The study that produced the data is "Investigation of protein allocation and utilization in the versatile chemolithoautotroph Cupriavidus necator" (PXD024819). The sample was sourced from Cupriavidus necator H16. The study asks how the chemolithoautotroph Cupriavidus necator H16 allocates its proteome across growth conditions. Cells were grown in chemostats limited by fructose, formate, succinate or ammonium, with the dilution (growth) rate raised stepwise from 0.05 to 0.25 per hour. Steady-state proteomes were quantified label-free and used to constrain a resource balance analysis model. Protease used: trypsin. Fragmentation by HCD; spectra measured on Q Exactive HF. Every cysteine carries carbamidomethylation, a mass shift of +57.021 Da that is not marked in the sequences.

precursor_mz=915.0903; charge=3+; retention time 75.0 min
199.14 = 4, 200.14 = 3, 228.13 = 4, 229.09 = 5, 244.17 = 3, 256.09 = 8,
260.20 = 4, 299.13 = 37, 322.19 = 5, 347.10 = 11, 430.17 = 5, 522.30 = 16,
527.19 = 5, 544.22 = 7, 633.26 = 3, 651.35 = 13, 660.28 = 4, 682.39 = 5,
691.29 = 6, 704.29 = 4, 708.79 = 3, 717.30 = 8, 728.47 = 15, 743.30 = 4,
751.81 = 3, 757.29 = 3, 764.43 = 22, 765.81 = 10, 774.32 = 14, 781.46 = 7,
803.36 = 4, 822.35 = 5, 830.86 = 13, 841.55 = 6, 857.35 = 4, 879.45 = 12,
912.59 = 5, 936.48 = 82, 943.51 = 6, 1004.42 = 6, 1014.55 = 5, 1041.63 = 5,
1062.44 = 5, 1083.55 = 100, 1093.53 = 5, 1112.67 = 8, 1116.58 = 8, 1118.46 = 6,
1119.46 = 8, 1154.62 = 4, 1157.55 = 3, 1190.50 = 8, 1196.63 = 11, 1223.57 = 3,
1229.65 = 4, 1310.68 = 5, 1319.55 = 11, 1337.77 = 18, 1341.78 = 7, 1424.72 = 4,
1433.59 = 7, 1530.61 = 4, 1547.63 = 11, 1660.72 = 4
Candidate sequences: {"(+26.02)-TGNMNFSHFGAENNLFGDLESLFR": 0.70, "none of these": 0.30}
Measured neutral mass: 2742.249 Da
Identified fragments:
322.19	y2 +FR
522.30	y4 +SL
651.35	y5 +E
764.43	y6 +L
879.45	y7 +D
936.48	y8 +G
1083.55	y9 +F
1196.63	y10 +L
1310.68	y11 +N
1424.72	y12 +N
1157.55	y20^2
299.13	b3 +(+26.02)-TGN
430.17	b4 +M
544.22	b5 +N
691.29	b6 +F
1062.44	b9 +SHF
1119.46	b10 +G
1190.50	b11 +A
1319.55	b12 +E
660.28	b12^2
1433.59	b13 +N
717.30	b13^2
1547.63	b14 +N
774.32	b14^2
1660.72	b15 +L
830.86	b15^2
527.19	b5-NH3
708.79	b13-NH3^2
1530.61	b14-NH3
765.81	b14-NH3^2
822.35	b15-NH3^2
200.14	internal NL-CO
228.13	internal NL
229.09	internal NN